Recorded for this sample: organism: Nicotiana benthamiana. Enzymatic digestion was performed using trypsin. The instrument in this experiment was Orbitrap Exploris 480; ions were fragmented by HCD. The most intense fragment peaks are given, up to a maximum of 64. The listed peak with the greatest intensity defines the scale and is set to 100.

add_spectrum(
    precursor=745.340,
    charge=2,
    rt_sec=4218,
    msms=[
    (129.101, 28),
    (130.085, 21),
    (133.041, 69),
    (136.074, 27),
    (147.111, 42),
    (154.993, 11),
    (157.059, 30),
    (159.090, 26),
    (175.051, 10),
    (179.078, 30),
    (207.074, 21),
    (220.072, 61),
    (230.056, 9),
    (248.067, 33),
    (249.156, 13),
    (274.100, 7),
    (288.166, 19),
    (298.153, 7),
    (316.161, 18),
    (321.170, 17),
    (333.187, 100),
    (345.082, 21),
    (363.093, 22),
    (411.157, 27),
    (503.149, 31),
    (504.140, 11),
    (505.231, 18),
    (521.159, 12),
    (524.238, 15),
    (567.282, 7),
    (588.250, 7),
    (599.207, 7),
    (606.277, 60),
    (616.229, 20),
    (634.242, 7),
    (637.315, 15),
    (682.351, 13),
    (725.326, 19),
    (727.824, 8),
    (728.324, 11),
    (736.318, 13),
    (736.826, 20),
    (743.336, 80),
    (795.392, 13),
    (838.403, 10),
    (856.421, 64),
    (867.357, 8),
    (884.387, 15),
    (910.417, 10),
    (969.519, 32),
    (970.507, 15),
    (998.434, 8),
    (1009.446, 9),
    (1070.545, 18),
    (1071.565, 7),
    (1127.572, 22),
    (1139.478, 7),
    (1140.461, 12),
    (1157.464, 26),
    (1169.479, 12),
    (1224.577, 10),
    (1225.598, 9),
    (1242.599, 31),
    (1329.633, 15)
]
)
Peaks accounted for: 147.11: y1+ +K, 333.19: y2+ +W, 505.23: y4+ +GD, 606.28: y5+ +T, 743.34: y6+ +H, 856.42: y7+ +L, 1070.55: y9+ +TI, 1127.57: y10+ +G, 1242.60: y11+ +D, 1329.63: y12+ +S, 248.07: b2+ +C(cam)S, 363.09: b3+ +D, 521.16: b5+ +GT, 634.24: b6+ +I, 884.39: b8+ +LH, 1157.46: b11+ +TGD, 129.10: y1-H2O+, 130.09: y1-NH3+, 316.16: y2-NH3+, 725.33: y6-H2O+, 838.40: y7-H2O+, 1224.58: y11-H2O+, 230.06: b2-H2O+, 345.08: b3-H2O+, 503.15: b5-H2O+, 616.23: b6-H2O+, 1139.48: b11-H2O+, 133.04: a1+, 220.07: a2+, 736.32: precursor-H2O++, 736.83: precursor-NH3++, 274.10: internal DGT, 411.16: internal HTGD, 159.09: immonium W
Ranking:
- C(cam)SDGTILHTGDWK | 0.99
Molecular formula: C63H96N18O22S | Intensity explained: 70% | Bond coverage: 11 of 12 | Stretches of unproven order: G10-D11